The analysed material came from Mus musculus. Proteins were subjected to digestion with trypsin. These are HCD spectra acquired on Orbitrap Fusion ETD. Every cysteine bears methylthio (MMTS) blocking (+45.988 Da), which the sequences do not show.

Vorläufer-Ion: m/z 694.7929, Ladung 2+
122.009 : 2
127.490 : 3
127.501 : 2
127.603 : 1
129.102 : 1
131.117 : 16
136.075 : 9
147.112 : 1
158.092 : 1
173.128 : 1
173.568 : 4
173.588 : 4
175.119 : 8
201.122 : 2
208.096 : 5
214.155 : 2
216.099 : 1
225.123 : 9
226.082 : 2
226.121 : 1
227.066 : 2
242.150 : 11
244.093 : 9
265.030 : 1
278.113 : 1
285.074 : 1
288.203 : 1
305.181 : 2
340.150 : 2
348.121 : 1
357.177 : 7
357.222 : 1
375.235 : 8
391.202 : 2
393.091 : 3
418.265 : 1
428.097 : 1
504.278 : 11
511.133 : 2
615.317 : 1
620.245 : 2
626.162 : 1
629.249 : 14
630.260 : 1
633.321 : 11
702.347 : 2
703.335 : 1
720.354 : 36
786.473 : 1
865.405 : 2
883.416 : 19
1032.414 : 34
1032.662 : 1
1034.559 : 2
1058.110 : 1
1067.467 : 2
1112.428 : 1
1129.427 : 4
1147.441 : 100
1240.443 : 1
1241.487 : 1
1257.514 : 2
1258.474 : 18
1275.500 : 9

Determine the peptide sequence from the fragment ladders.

The 2+ precursor ion, m/z 694.7929, has neutral mass 1387.571 Da.

y series, reading in from the C-terminus, initial value water plus a proton (19.018):
y1 175.119: +156.101 = R
y2 288.203: +113.084 = L/I
y3 375.235: +87.032 = S
y4 504.278: +129.043 = E
y5 633.321: +129.043 = E
y6 720.354: +87.033 = S
y7 883.416: +163.062 = Y
y8 1032.414: +148.998 = C(+45.99)
y9 1147.441: +115.027 = D
y10 1275.500: +128.059 = Q
Last y ion to whole peptide (MH+): 113.08 = L/I

b series, N-terminal end first, starting from the mass of a proton (1.007):
b2 242.150: +241.143 = maybe L/I + Q; order not shown
b3 357.177: +115.027 = D

Spectrum assigned to IQDCYSEESIR (calc. 1387.575 Da). Note that the steps do not separate L from I.

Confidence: near certain
Annotated peaks: 175.119 [y1]; 288.203 [y2]; 375.235 [y3]; 504.278 [y4]; 633.321 [y5]; 720.354 [y6]; 883.416 [y7]; 1032.414 [y8]; 1147.441 [y9]; 1275.500 [y10]; 242.150 [b2]; 357.177 [b3]; 158.092 [y1-NH3]; 357.222 [y3-H2O]; 702.347 [y6-H2O]; 865.405 [y7-H2O]; 1129.427 [y9-H2O]; 1258.474 [y10-NH3]; 629.249 [y10-H2O^2+]; 225.123 [b2-NH3]; 340.150 [b3-NH3]; 214.155 [a2]; 173.128 [internal SI-CO]; 201.122 [internal SI]; 216.099 [internal QD-CO]; 244.093 [internal QD]; 265.030 [internal DC]; 393.091 [internal QDC]; 428.097 [internal DCY]; 136.075 [imm Y]